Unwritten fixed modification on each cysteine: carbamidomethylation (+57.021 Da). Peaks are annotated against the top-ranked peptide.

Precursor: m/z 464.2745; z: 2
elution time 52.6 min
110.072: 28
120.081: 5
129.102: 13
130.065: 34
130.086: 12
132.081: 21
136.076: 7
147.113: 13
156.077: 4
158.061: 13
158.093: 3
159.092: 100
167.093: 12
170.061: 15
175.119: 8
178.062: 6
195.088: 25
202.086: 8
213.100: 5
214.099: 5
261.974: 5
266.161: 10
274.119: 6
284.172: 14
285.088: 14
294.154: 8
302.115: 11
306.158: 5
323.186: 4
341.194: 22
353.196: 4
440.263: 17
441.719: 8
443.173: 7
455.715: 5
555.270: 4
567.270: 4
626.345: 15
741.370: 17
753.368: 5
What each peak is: y1 +K 147.113, b2 +GH 195.088, b3 +V 294.154, b5 +FN 555.270, y1-18 129.102, y1-17 130.086, a2 167.093, a3 266.161, Imm-H 110.072, Imm-F 120.081
What it could be: {"GHVFNIIK": "95%"}
Modifications: none | Elemental formula: C44H70N12O10 | Error: +0.7 ppm | Explained intensity: 25% | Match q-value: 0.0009 | Protein match: Malic enzyme (A0A8R2LVZ3) | Position in protein: 173-180 | Protein's organism: Bombyx mori | Observed mass: 926.534 Da
Probably co-isolated: WDWVGHK, 2+, precursor 464.23. Ions: y2 284.172, b2 302.115, y3 341.194, y4 440.263, y5 626.345, y6 741.370

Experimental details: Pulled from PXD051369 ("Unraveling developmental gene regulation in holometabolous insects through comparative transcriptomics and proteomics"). The sample is from Bombyx mori. The sample: material: whole animal; time: pupa, day 3 post-pupation; stage: pupa. Proteins were subjected to digestion with trypsin. The fragmentation method was HCD, and the measurements were made on Orbitrap Exploris 480.